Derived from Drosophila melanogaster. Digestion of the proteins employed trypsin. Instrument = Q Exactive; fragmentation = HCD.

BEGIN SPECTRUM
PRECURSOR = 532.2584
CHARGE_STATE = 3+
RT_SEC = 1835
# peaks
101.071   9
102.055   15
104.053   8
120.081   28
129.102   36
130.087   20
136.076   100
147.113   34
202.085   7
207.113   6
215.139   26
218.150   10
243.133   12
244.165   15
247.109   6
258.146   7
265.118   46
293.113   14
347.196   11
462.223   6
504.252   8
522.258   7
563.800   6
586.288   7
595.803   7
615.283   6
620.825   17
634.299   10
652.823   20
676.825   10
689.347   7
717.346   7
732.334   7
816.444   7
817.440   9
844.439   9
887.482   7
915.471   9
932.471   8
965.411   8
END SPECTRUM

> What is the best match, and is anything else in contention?
1. IEYEQDKNLDAEK: 0.99

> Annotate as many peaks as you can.
136.076: imm. Y
265.118: EY-CO internal
129.102: y1-H2O
147.113: y1
215.139: a2
130.087: y1-NH3
102.055: imm. E
293.113: EY internal
243.133: b2
347.196: y3
676.825: y11++
817.440: y7
101.071: imm. Q
932.471: y8
586.288: y10-H2O++
258.146: y2-H2O
522.258: y9-NH3++
689.347: y6
732.334: y12-H2O++
462.223: y4

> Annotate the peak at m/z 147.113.
mz=147.113; ion=y1; description=the last residue (K), charge 1+

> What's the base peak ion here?
m/z 136.076 represents imm. Y, namely the immonium ion of tyrosine.

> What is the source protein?
Uncharacterized protein (CG12608, C5I7E2), residues 355 to 367 (shared; other genes: 1).

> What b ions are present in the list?
b2.